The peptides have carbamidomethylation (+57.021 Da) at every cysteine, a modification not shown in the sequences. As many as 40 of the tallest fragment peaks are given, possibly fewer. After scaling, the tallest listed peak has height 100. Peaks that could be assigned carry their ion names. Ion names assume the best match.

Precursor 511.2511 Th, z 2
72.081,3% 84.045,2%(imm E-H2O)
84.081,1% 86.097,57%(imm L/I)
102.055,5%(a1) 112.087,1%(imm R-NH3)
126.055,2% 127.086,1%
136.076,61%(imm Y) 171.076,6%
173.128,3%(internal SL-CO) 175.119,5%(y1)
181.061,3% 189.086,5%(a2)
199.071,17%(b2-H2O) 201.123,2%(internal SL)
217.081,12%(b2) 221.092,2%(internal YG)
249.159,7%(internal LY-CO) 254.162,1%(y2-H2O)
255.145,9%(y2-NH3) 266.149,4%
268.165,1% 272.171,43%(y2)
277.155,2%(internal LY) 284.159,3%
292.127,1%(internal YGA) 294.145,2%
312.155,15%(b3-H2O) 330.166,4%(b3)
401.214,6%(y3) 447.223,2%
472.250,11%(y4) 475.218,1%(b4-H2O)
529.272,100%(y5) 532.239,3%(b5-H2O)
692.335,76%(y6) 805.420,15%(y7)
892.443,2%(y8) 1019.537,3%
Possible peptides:
#1 ESLYGAEPR - 0.99
Molecular formula: C44H68N12O16; Mass error: +0.0 ppm; Backbone bonds with an ion: 8 of 8; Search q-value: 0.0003; From protein: Enoyl-[acyl-carrier-protein] reductase [NADH] (fabV, Q9HZP8); Protein positions: 314-322; Observed mass: 1020.488 Da

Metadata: The origin of the sample is Pseudomonas aeruginosa BWHPSA046. Conditions of this sample: strain: PAO1; material: total cell lysate; extract: streptavidin enrichment of desthiobiotin-clicked proteins. The proteins had been digested by trypsin. Data were collected on Q Exactive Plus. Note that fragments of known charge are reported as if singly charged.